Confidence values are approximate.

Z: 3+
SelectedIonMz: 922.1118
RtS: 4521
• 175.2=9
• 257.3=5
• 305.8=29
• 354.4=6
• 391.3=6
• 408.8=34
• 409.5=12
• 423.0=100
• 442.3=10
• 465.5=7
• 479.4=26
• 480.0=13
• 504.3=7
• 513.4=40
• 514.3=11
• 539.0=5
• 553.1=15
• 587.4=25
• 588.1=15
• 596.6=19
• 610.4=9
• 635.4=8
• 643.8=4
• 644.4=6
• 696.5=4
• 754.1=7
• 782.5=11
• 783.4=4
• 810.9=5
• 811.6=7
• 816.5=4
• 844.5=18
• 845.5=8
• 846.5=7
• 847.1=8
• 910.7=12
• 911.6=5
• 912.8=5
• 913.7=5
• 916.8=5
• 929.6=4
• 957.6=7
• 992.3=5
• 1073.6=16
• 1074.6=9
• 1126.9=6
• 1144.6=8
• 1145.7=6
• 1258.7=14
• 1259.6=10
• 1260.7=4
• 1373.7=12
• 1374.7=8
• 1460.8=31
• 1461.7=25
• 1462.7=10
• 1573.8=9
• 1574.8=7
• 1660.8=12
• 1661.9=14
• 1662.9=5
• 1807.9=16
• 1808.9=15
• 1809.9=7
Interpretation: (fo)-RQEAPPHIFSISDNAYQFMLTDR
Confidence: 0.80
Neutral mass: 2763.314 Da
What each peak is: 175.2 -> y1+, 391.3 -> y3+, 504.3 -> y4+, 635.4 -> y5+, 782.5 -> y6+, 910.7 -> y7+, 1073.6 -> y8+, 1144.6 -> y9+, 1258.7 -> y10+, 1373.7 -> y11+, 1460.8 -> y12+, 1573.8 -> y13+, 1660.8 -> y14+, 1807.9 -> y15+, 1126.9 -> y19++, 442.3 -> b3+, 513.4 -> b4+, 257.3 -> b4++, 610.4 -> b5+, 305.8 -> b5++, 354.4 -> b6++, 844.5 -> b7+, 423.0 -> b7++, 957.6 -> b8+, 479.4 -> b8++, 553.1 -> b9++, 596.6 -> b10++, 696.5 -> b12++, 754.1 -> b13++, 810.9 -> b14++, 992.3 -> b17++, 587.4 -> b10-H2O++, 816.5 -> a7+, 929.6 -> a8+, 514.3 -> b4+ iso1, 783.4 -> y6+ iso1, 845.5 -> b7+ iso1, 911.6 -> y7+ iso1, 1074.6 -> y8+ iso1, 1145.7 -> y9+ iso1, 1259.6 -> y10+ iso1, 1374.7 -> y11+ iso1, 1461.7 -> y12+ iso1, 1574.8 -> y13+ iso1, 1661.9 -> y14+ iso1, 1808.9 -> y15+ iso1

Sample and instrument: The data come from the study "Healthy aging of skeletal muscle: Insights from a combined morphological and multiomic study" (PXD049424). The sample was prepared from Homo sapiens. Sample conditions: material: skeletal muscle biopsy; clinical group: healthy (no neuromuscular disorder); extract: whole tissue protein lysate, tryptic digest. Proteolytic enzyme: trypsin. The peptide ions were fragmented by HCD; the mass spectrometer was Orbitrap Fusion Lumos. Expect fragment mass errors of up to 0.5 m/z.